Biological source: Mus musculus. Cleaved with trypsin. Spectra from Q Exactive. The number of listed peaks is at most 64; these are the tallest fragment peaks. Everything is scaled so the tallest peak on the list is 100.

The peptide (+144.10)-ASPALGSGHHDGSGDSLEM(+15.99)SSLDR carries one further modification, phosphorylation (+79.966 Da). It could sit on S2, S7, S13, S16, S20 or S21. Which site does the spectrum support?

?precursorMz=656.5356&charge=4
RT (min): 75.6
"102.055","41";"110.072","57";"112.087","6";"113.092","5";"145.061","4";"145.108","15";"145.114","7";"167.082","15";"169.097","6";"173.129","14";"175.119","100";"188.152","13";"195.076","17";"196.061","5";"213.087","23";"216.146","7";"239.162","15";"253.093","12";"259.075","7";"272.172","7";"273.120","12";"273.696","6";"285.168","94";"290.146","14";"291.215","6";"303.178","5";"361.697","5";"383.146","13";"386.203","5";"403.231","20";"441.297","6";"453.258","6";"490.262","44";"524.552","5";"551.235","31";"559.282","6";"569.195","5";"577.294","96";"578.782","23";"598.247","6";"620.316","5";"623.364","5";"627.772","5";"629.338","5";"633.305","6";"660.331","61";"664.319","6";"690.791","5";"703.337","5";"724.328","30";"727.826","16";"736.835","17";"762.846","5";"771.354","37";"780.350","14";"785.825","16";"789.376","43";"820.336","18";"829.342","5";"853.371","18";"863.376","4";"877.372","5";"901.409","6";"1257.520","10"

b(2) at 383.146, b(4) at 551.235 and b(5) at 664.319 will fit S2 but will not fit S7. Agreement with b(2) at 383.146, b(4) at 551.235 and b(5) at 664.319 is found for S2 but not for S13. Putting the modification on S2 matches b(2) at 383.146, b(4) at 551.235 and b(15)^2 at 785.825; putting it on S16 does not. Modified at S2: (+144.10)-AS(+79.97)PALGSGHHDGSGDSLEM(+15.99)SSLDR.

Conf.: confident, 99%
Matched peaks: 102.055 is immonium E, 110.072 is immonium H, 112.087 is immonium R-NH3, 145.061 is GS internal, 145.108 is intact tag, 169.097 is PA internal, 175.119 is y(1), 188.152 is a(1), 216.146 is b(1), 253.093 is HD internal, 273.120 is y(2)-NH3, 285.168 is b(2)-H3PO4, 290.146 is y(2), 383.146 is b(2), 386.203 is y(3)-NH3, 403.231 is y(3), 453.258 is b(4)-H3PO4, 490.262 is y(4), 551.235 is b(4), 559.282 is y(5)-H2O, 577.294 is y(5), 578.782 is b(11)-H3PO4^2, 623.364 is b(6)-H3PO4, 627.772 is b(11)^2, 660.331 is y(6)-CH4SO, 664.319 is b(5), 690.791 is b(13)-H2O^2, 703.337 is b(6)-H2O, 724.328 is y(6), 736.835 is b(15)-H3PO4^2, 780.350 is b(16)-H3PO4^2, 785.825 is b(15)^2, 789.376 is y(7)-CH4SO, 820.336 is b(16)-H2O^2, 829.342 is b(16)^2, 853.371 is y(7), 901.409 is b(18)-H3PO4^2